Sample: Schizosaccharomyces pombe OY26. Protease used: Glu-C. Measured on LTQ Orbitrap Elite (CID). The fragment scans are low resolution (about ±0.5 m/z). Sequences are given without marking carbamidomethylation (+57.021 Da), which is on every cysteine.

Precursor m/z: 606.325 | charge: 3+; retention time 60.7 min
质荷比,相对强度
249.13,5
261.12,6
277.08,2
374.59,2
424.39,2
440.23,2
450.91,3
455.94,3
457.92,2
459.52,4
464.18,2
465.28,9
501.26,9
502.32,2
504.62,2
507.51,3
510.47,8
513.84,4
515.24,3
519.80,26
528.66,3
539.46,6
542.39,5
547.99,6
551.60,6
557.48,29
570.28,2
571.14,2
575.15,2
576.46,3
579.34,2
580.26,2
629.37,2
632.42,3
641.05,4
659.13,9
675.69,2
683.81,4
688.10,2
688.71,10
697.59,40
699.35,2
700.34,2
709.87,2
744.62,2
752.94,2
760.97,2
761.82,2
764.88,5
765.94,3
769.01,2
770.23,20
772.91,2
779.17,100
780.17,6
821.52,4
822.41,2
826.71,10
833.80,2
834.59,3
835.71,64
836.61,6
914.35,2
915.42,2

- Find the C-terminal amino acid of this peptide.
  The residue is glutamate (E).

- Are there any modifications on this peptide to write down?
  No, none to report.

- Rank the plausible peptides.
  SGKIDKHLYHTLYLE
Posterior probability: 0.99

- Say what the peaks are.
    261.12 y2+
  465.28 b12+++
  501.26 b5+
  502.32 b5+ 13C
  519.80 b13+++
  557.48 b14+++
  629.37 b6+
  641.05 b11++
  659.13 y10++
  697.59 b12++
  772.91 y12++
  779.17 b13++
  826.71 b14-H2O++
  835.71 b14++

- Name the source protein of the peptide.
  Large ribosomal subunit protein eL19A (rpl1901, P05734), residues 112 to 126; it is shared, with other genes numbering 1.

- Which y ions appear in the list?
  y2, y10 and y12.

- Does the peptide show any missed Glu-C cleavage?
  There are none.

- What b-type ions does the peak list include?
  b5, b6, b11, b12, b13 and b14.